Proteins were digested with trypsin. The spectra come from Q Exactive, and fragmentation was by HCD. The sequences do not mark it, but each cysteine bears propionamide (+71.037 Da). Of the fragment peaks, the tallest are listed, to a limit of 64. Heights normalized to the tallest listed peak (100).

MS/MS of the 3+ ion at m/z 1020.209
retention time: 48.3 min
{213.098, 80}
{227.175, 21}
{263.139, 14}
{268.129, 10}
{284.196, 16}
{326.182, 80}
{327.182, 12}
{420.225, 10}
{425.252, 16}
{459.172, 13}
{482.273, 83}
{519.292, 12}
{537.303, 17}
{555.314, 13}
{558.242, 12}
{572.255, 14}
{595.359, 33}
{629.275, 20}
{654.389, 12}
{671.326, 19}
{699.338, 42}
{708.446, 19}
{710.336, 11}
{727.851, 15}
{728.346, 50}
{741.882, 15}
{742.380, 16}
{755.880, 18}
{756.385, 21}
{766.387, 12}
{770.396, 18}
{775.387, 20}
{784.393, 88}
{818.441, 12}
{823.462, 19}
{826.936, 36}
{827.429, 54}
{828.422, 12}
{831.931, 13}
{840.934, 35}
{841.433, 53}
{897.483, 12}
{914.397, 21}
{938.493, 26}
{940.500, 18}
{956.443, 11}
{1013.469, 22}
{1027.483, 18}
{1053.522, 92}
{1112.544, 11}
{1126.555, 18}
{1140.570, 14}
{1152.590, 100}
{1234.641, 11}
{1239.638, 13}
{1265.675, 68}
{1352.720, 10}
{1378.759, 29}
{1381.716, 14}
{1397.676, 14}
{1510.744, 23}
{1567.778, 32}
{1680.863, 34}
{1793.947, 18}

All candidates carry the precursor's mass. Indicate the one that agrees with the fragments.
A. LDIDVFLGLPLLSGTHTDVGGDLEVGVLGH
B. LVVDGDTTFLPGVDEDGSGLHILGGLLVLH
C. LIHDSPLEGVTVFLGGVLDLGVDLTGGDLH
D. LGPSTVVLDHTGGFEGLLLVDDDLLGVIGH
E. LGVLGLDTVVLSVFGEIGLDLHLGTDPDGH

D (LGPSTVVLDHTGGFEGLLLVDDDLLGVIGH). How many b and y ions match? 7 for A, 1 for B, 2 for C, 25 for D and 1 for E.

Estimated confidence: 99%
Peak annotations:
213.098,y(2)
227.175,LL internal
284.196,GLL internal
326.182,y(3)
425.252,y(4)
459.172,DDDL internal
482.273,y(5)
537.303,b(6)-H2O
555.314,b(6)
595.359,y(6)
654.389,b(7)
708.446,y(7)
755.880,b(15)++
756.385,b(15)++ isotope
775.387,b(16)-H2O++
784.393,b(16)++
823.462,y(8)
831.931,b(17)-H2O++
840.934,b(17)++
841.433,b(17)++ isotope
897.483,b(18)++
938.493,y(9)
1053.522,y(10)
1152.590,y(11)
1234.641,b(13)
1265.675,y(12)
1352.720,y(26)++
1378.759,y(13)
1381.716,b(14)
1510.744,b(15)
1567.778,b(16)
1680.863,b(17)
1793.947,b(18)